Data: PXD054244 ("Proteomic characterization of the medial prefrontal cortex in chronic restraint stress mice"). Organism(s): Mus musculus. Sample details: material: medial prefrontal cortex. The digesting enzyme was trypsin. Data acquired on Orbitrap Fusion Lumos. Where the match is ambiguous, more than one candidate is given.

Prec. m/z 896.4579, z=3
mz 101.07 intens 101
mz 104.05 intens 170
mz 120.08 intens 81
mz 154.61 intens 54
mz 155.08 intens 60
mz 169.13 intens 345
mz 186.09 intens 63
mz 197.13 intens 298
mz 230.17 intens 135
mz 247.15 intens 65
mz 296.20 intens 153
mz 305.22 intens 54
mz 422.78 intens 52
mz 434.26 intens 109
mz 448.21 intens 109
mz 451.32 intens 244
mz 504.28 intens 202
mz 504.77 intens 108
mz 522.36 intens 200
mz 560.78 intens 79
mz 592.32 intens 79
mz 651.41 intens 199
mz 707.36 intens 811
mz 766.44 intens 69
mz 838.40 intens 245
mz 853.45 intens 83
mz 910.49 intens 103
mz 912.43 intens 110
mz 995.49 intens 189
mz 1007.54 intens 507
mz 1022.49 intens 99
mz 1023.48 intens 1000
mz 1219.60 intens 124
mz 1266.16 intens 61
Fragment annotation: 451.32 y(1) | 522.36 y(2) | 651.41 y(3) | 766.44 y(4) | 853.45 y(5) | 910.49 y(6) | 1007.54 y(7) | 504.28 y(7)^2 | 434.26 b(1) | 592.32 b(3) | 707.36 b(4) | 838.40 b(5) | 1023.48 b(7) | 1219.60 b(9) | 995.49 a(7) | 155.08 internal PG | 169.13 internal PV-28 | 186.09 internal GQ | 197.13 internal PV | 247.15 internal VF | 296.20 internal PVV | 101.07 Imm-Q | 104.05 Imm-M | 120.08 Imm-F | 305.22 whole tag
What it could be:
  (tmtpro)-EASDMGQPVVFSQPGSDEAK(tmtpro): confident
Modified residues: a TMTpro tag on the N-terminus and a TMTpro tag on K20 | Monoisotopic mass: 2686.3405 Da | Mass error: +4.2 ppm | Share of listed intensity explained: 87% | Bond coverage: 13 of 19 | Neutral mass: 2686.352 Da | Residues whose order the peaks leave open: A2-S3, G6-Q7, P8-V9, V10-Q13